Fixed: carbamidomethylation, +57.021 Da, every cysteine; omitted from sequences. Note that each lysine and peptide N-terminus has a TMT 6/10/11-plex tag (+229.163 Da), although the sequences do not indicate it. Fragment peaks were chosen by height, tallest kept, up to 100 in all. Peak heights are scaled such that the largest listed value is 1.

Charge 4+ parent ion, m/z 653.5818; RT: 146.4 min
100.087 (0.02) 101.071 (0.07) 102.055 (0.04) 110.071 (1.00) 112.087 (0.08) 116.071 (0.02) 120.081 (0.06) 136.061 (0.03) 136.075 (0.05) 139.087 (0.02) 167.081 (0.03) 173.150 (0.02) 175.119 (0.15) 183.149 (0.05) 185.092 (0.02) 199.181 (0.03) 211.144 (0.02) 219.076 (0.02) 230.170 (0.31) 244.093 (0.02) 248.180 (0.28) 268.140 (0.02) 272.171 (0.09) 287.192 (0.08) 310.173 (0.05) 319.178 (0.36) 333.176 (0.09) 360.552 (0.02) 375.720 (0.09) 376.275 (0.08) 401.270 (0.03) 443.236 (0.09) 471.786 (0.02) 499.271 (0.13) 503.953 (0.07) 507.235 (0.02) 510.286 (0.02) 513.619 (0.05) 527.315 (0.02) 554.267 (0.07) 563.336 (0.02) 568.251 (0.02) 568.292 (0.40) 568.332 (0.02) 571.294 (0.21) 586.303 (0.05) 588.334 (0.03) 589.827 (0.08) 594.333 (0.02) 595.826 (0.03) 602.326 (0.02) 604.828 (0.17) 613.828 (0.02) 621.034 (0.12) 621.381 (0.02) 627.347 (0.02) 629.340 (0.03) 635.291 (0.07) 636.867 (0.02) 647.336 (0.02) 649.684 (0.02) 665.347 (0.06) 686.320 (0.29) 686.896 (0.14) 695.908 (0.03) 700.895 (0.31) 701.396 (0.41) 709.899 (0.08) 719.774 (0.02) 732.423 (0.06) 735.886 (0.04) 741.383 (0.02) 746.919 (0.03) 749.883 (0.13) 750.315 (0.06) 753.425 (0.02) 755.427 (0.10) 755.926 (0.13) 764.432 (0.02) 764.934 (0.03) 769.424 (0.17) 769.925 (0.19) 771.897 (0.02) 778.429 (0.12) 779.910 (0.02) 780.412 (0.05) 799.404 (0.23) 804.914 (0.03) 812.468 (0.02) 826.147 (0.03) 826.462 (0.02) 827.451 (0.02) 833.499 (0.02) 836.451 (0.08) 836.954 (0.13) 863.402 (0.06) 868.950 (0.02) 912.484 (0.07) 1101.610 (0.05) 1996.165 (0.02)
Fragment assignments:
  101.07 imm(Q)
  110.07 imm(H)
  112.09 imm(R-NH3)
  175.12 y1
  230.17 tag ion
  287.19 b1
  443.24 y4-CH4SO
  499.27 b3
  507.24 y4
  568.29 b4-H3PO4
  571.29 y5-CH4SO
  588.33 b9-H3PO4^2+
  635.29 y5
  636.87 b10-H3PO4^2+
  665.35 b5-H3PO4
  686.32 y6-CH4SO
  700.90 b11-H3PO4^2+
  701.40 b11-H3PO4^2+ iso1
  749.88 b11^2+
  750.32 y6
  769.42 b12-H3PO4^2+
  769.93 b12-H3PO4^2+ iso1
  778.43 b6-H3PO4
  799.40 y7-CH4SO
  863.40 y7
  912.48 y8-CH4SO
Call: GPDS(+79.97)PLLQRPQHLIDQGQM(+15.99)R - secure, 99%
PTMs: phosphorylation on S4 and oxidation on M19; Formula: C105[13C]4H181N33[15N]O36PS; Precursor error: +1.5 ppm; Matched intensity: 56%; Backbone bonds with an ion: 8 of 19; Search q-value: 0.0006; Organism: Mus musculus; Order not shown by the fragments: P2-D3, S4-Q11, H12-L13, G17-M19

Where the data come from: This sample is of Mus musculus origin. Sample conditions: method: TMT labelled, phosphopeptide enrichment, LC-MS/MS. Enzyme: trypsin. For these spectra the fragmentation method was HCD.